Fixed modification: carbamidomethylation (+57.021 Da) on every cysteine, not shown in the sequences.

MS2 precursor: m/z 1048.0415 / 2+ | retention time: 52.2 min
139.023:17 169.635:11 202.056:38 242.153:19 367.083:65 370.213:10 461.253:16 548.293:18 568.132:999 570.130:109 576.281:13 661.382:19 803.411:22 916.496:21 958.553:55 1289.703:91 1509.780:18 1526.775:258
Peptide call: LQQESGYPYIINIDTANR, 90%
Elemental formula: C92H143N25O31
Mass error: +14.4 ppm
Share of listed intensity explained: 12%
Peak annotations:
mz,ion
242.153,b2+
370.213,b3+
461.253,y4+
576.281,y5+
803.411,y7+
916.496,y8+
1289.703,y11+
1509.780,y13+

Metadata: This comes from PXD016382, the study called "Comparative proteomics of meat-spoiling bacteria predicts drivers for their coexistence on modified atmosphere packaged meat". Conditions of this sample: material: bacterial cells; medium: meat simulation medium; time: exponential growth phase. The digestion used trypsin. Acquisition: HCD on Q Exactive HF-X.